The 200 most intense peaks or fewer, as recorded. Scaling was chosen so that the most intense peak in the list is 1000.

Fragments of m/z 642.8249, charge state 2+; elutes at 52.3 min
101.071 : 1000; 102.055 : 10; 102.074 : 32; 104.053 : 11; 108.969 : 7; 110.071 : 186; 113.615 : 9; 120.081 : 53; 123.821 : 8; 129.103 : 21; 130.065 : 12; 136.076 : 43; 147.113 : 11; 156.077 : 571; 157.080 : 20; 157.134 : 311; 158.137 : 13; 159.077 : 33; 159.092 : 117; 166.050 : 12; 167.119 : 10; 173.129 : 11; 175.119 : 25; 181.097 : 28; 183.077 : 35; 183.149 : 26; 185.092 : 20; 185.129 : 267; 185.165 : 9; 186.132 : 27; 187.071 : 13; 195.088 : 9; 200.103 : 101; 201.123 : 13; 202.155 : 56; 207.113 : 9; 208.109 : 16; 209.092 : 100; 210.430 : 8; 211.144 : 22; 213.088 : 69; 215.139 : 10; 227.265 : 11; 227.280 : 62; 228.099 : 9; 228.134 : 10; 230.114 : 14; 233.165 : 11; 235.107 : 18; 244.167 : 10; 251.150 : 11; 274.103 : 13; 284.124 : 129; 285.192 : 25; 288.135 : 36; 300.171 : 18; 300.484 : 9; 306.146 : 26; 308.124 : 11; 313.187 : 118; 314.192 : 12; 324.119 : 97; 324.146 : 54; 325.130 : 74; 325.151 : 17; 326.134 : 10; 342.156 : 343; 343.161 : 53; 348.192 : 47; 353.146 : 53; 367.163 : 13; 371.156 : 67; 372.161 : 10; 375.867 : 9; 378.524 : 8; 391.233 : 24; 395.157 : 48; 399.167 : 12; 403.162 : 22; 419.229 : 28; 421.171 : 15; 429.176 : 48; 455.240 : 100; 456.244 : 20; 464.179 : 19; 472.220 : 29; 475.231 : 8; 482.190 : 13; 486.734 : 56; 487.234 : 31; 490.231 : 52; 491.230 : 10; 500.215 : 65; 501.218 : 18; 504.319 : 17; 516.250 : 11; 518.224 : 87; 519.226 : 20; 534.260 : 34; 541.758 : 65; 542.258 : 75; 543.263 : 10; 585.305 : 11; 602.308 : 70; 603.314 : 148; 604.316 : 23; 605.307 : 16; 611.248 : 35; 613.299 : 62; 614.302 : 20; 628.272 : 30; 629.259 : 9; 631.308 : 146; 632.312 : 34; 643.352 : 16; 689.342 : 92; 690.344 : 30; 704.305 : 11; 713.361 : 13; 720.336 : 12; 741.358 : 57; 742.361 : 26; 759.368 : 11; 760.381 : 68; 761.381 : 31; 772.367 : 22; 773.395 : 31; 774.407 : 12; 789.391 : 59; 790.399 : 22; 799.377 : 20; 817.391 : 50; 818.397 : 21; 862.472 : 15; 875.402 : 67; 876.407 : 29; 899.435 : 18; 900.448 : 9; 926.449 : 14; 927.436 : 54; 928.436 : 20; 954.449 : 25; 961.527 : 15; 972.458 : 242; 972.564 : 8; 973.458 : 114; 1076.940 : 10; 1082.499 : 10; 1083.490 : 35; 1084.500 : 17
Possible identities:
- LAQPDASFLWH (confidence 0.99)
Modified residues: none
Elemental formula: C61H85N15O16
Mass error: +4.2 ppm
Intensity explained: 70%
Cleavages seen: 9 of 10
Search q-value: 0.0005
Neutral mass: 1283.635 Da
Order not shown by the fragments: L1-A2
Peaks accounted for: {"101.071": "immonium Q", "102.074": "immonium Q isotope", "110.071": "immonium H", "120.081": "immonium F", "156.077": "y1", "157.080": "y1 isotope", "157.134": "a2", "158.137": "a2 isotope", "159.077": "int AS", "159.092": "immonium W", "167.119": "b2-H2O", "185.092": "int PD-CO", "185.129": "b2", "186.132": "b2 isotope", "187.071": "int DA", "200.103": "int AQ", "207.113": "int SF-CO", "213.088": "int PD", "235.107": "int SF", "274.103": "int DAS", "284.124": "int PDA", "285.192": "a3", "288.135": "int ASF-H2O", "300.171": "int LW", "306.146": "int ASF", "313.187": "b3", "314.192": "b3 isotope", "324.146": "y2-H2O", "325.151": "y2-H2O isotope", "342.156": "y2", "343.161": "y2 isotope", "348.192": "int SFL", "371.156": "int PDAS", "372.161": "int PDAS isotope", "419.229": "int ASFL", "421.171": "int DASF", "455.240": "y3", "456.244": "y3 isotope", "486.734": "y8++", "487.234": "y8++ isotope", "518.224": "int PDASF", "519.226": "int PDASF isotope", "541.758": "y9-H2O++", "542.258": "y9-H2O++ isotope", "602.308": "y4", "631.308": "int PDASFL", "632.312": "int PDASFL isotope", "689.342": "y5", "690.344": "y5 isotope", "760.381": "y6", "761.381": "y6 isotope", "875.402": "y7", "876.407": "y7 isotope", "954.449": "y8-H2O", "972.458": "y8", "973.458": "y8 isotope", "1082.499": "y9-H2O", "1083.490": "y9-NH3", "1084.500": "y9-NH3 isotope"}

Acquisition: The protease here was trypsin. Fragmented using HCD.